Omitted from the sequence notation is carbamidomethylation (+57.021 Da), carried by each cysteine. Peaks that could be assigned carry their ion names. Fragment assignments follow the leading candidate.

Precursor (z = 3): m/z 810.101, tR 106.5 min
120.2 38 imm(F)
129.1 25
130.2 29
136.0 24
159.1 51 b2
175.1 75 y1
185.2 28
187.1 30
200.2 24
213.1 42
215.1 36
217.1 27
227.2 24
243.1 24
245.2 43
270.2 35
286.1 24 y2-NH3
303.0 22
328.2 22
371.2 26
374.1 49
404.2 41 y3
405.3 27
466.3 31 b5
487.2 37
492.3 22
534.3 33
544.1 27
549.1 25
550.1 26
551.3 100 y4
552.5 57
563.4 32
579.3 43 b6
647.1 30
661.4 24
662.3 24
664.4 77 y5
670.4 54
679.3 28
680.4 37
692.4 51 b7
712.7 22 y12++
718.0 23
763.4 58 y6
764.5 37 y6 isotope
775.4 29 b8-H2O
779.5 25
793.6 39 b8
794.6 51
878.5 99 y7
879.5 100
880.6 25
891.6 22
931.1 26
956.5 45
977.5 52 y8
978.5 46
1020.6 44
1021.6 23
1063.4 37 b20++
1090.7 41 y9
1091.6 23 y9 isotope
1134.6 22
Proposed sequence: GTGHLLLTPDGFELVDVLFTQR (confident, 99%)
Mods: none
Elemental formula: C111H174N28O33
Monoisotopic mass: 2427.2798 Da
Intensity explained: 40%
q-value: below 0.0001
Precursor neutral mass: 2427.281 Da
Order taken from the database: G1-T2, G3-L5, P9-D10, G11-E13

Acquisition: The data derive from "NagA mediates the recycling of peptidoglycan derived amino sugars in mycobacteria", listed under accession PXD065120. The sample analysed here came from Mycolicibacterium smegmatis. Proteins were subjected to digestion with trypsin. For these measurements the instrument was Orbitrap Fusion. MS2 resolution: low (0.5 m/z tolerance).